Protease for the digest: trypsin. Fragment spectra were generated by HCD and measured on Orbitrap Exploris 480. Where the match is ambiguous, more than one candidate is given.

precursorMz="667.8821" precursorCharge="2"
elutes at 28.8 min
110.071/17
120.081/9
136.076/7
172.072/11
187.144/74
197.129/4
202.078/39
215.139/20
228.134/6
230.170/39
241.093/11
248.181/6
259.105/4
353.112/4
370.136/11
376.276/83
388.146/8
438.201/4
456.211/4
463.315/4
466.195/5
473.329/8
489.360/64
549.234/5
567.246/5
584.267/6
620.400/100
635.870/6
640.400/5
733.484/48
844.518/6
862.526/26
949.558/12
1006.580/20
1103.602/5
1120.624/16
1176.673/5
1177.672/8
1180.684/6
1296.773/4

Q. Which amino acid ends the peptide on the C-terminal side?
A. Lysine (K)

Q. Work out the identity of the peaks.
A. y1 = 376.276, y2 = 489.360, y3 = 620.400, y4 = 733.484, y5 = 862.526, y6 = 949.558, y7 = 1006.580, y8 = 1120.624, b2 = 215.139, y5-H2O = 844.518, y8-NH3 = 1103.602, b2-H2O = 197.129, b5-NH3 = 456.211, b6-H2O = 584.267, a2 = 187.144, internal-NG = 172.072, internal-LN = 228.134, internal-NGS-H2O = 241.093, internal-NGS = 259.105, internal-NGSE = 388.146, tag ion = 230.170

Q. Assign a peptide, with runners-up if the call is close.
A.
1. TLNGSEIMIK(+229.16) (99%)